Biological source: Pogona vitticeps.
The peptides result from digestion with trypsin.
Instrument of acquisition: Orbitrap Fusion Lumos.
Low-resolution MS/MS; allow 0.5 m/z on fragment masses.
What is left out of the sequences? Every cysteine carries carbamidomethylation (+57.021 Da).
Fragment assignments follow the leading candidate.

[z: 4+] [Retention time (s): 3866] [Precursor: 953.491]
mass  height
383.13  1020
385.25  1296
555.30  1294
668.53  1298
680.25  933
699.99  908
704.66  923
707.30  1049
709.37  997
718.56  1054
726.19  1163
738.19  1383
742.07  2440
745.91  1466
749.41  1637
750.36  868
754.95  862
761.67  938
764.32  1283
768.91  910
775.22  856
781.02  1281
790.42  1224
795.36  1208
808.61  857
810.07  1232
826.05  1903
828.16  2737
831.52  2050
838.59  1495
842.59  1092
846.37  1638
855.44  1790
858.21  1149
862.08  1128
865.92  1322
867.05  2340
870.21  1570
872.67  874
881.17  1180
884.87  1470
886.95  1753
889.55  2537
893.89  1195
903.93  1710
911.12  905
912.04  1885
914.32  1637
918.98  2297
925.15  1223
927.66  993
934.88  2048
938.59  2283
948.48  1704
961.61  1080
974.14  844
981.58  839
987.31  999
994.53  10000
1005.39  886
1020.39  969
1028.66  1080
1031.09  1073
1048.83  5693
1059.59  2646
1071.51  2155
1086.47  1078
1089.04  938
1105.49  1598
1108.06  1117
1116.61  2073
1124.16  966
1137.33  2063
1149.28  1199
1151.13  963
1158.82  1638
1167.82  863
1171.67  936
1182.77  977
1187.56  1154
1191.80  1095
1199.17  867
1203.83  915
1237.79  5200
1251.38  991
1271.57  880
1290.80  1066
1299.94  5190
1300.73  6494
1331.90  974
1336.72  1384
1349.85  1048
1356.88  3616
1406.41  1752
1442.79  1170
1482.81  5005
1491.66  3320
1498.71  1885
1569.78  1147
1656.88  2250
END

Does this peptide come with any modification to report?
Modifications to report: none.

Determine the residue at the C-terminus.
The residue is arginine (R).

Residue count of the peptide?
A total of 35 residues.

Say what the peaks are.
* 889.55 = y_7
* 1059.59 = y_9 +GL
* 1158.82 = y_10 +V
* 1271.57 = y_11 +I
* 1482.81 = y_13 +PN
* 1137.33 = y_20^2
* 1251.38 = y_22^2 +LD
* 1299.94 = y_23^2 +P
* 1356.88 = y_24^2 +D
* 994.53 = y_27^3 +PAV
* 1048.83 = y_28^3 +Y
* 385.25 = b_4
* 555.30 = b_6 +LG
* 668.53 = b_7 +I
* 831.52 = b_8 +Y
* 981.58 = b_10-18

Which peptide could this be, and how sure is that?
AIAELGIYPAVDPLDSTSRIMDPNIVGLEHYDVAR
Chance of being right: 0.99

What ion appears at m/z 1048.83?
m/z 1048.83 is labelled y_28^3, which refers to the last 28 residues (YPAVDPLDSTSRIMDPNIVGLEHYDVAR), charge 3+.

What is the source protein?
ATP synthase subunit beta (ATP5F1B, A0A6J0SV67), residues 391 to 425.

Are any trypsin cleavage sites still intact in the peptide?
Yes: after R19 (1 in all).